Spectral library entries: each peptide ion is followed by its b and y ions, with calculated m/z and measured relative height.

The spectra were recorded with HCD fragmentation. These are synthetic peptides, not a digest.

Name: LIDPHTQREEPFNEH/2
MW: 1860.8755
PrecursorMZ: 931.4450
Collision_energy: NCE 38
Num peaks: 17
156.077 100 y1
227.175 7 b2
285.119 9 y2
342.202 7 b3
399.162 11 y3
546.231 4 y4
643.283 14 y5
643.792 2 y10^2
658.833 2 b11^2
712.321 6 y11^2
760.847 18 y12^2
1057.470 3 y8
1185.528 4 y9
1286.576 14 y10
1423.635 4 y11
1520.688 8 y12
1577.771 2 b13

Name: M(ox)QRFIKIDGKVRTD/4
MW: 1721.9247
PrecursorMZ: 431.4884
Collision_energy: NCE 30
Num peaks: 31
134.045 12 y1
216.605 2 b3^2
235.092 3 y2
245.635 1 y4^2
290.139 3 b4^2
309.682 6 y5^2
338.193 100 y6^2
344.533 2 y9^3
382.228 2 y10^3
391.194 21 y3
395.706 9 y7^2
410.729 3 b6^2
431.250 9 y11^3
452.248 16 y8^2
467.271 4 b7^2
483.284 9 y12^3
490.262 81 y4
516.296 24 y9^2
524.784 27 b8^2
525.970 12 y13^3
553.295 2 b9^2
572.838 3 y10^2
579.271 6 b4
617.342 4 b10^2
618.357 4 y5
646.372 4 y11^2
675.378 9 y6
692.355 14 b5
790.405 10 y7
820.450 4 b6
903.489 4 y8

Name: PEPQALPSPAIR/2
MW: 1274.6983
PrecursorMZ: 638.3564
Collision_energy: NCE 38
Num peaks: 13
175.119 14 y1
227.103 12 b2
288.203 1 y2
320.692 2 y6^2
456.293 10 y4
525.309 4 y10^2
636.335 1 b6
640.378 100 y6
753.462 21 y7
824.499 42 y8
952.557 11 y9
1049.610 24 y10
1178.653 2 y11

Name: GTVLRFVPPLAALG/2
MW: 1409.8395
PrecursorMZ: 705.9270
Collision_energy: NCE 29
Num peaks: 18
189.123 13 y2
260.160 3 y3
331.198 2 y4
435.763 19 b8^2
484.290 32 b9^2
527.330 4 b5
540.832 30 b10^2
541.334 15 y6
576.350 100 b11^2
611.869 70 b12^2
638.387 32 y7
668.411 6 b13^2
674.398 2 b6
773.467 54 b7
870.520 2 b8
1080.656 7 b10
1151.693 9 b11
1222.731 18 b12

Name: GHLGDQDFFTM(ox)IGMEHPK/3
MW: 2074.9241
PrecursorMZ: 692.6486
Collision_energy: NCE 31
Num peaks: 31
147.113 11 y1
195.088 70 b2
244.166 49 y2
308.172 24 b3
362.156 5 b7^2
365.193 4 b4
381.224 19 y3
435.691 6 b8^2
479.728 3 y8^2
480.220 15 b5
509.225 3 b9^2
510.267 9 y4
530.252 9 y9^2
559.749 8 b10^2
603.786 3 y10^2
608.279 7 b6
641.308 12 y5
677.320 3 y11^2
698.329 100 y6
723.306 52 b7
811.413 49 y7
870.374 45 b8
884.887 4 y15^2
941.429 3 y16^2
958.448 19 y8
1017.442 20 b9
1059.496 21 y9
1118.490 9 b10
1206.565 8 y10
1265.526 6 b11
1353.633 2 y11

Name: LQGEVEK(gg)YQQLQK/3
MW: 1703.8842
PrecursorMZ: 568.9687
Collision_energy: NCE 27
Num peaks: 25
147.113 26 y1
242.150 60 b2
275.171 15 y2
299.171 7 b3
388.255 15 y3
404.222 3 y6^2
428.214 6 b4
516.314 23 y4
525.291 21 y7^2
527.282 6 b5
589.812 19 y8^2
639.346 26 y9^2
644.373 34 y5
656.325 7 b6
703.867 11 y10^2
732.378 100 y11^2
779.897 5 b12^2
796.407 24 y12^2
807.436 54 y6
898.463 4 b7
1049.574 18 y7
1178.616 16 y8
1189.585 10 b9
1277.685 4 y9
1317.643 10 b10

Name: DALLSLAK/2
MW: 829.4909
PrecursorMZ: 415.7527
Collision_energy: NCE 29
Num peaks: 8
147.113 10 y1
187.071 53 b2
218.150 30 y2
300.155 15 b3
331.234 14 y3
418.266 59 y4
531.350 100 y5
644.434 77 y6

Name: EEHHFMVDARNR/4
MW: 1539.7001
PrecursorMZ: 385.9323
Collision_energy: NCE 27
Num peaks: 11
175.119 2 y1
258.654 100 y4^2
289.162 2 y2
316.167 3 y5^2
365.701 13 y6^2
382.526 4 y9^3
396.151 1 b3
428.212 6 y10^3
431.222 16 y7^2
533.210 1 b4
573.285 5 y9^2

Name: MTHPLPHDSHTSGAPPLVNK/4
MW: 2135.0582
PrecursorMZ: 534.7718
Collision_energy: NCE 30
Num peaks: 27
147.113 10 y1
233.095 4 b2
261.156 25 y2
285.684 8 y5^2
334.211 100 y6^2
360.224 14 y3
370.154 28 b3
418.861 4 b11^3
466.879 20 b13^3
467.207 18 b4
473.308 10 y4
490.558 17 b14^3
519.599 7 y15^3
570.361 83 y5
577.264 10 b10^2
580.291 8 b5
627.788 3 b11^2
635.331 8 y18^3
667.414 64 y6
699.815 24 b13^2
735.333 75 b14^2
778.894 18 y15^2
795.472 13 y8
882.504 7 y9
883.963 8 y17^2
888.928 3 b17^2
929.430 3 b8